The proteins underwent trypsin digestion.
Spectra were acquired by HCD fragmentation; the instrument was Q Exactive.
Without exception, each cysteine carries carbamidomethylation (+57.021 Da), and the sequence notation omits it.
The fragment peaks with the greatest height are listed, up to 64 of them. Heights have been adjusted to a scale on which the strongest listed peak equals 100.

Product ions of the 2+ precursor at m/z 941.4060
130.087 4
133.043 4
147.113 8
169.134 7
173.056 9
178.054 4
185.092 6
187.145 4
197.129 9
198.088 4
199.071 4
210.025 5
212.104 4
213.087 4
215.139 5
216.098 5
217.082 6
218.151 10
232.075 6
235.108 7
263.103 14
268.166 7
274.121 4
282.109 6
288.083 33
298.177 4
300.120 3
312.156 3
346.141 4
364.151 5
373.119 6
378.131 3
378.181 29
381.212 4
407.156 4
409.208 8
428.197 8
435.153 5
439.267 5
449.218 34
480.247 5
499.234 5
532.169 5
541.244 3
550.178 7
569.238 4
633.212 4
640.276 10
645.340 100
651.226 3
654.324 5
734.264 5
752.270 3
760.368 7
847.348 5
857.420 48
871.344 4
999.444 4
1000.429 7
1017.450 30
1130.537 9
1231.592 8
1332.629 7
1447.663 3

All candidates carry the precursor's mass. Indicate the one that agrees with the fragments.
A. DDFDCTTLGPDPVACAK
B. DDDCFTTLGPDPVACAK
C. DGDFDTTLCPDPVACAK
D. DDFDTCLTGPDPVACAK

C; DGDFDTTLCPDPVACAK.

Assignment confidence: very strong
Annotated peaks: 130.09: y1-NH3, 133.04: Imm-C(cam), 147.11: y1, 169.13: internal PV-CO, 173.06: b2, 185.09: internal PD-CO, 187.15: internal TL-CO, 197.13: internal PV, 199.07: internal DT-H2O, 213.09: internal PD, 215.14: internal TL, 217.08: internal DT, 218.15: y2, 232.08: internal AC, 235.11: internal DF-CO, 263.10: internal DF, 268.17: internal PVA, 274.12: internal LC, 288.08: b3, 312.16: internal DPV, 346.14: internal FDT-H2O, 364.15: internal FDT, 373.12: internal CPD, 378.13: internal DFD, 378.18: y3, 407.16: a4, 409.21: internal PDPV, 428.20: internal PVAC, 435.15: b4, 449.22: y4, 480.25: internal PDPVA, 499.23: internal PVACA, 532.17: b5-H2O, 550.18: b5, 633.21: b6-H2O, 640.28: internal PDPVAC, 645.34: y6, 651.23: b6, 734.26: b7-H2O, 752.27: b7, 760.37: y7, 847.35: b8-H2O, 857.42: y8, 999.44: y9-H2O, 1000.43: y9-NH3, 1017.45: y9, 1130.54: y10, 1231.59: y11, 1332.63: y12, 1447.66: y13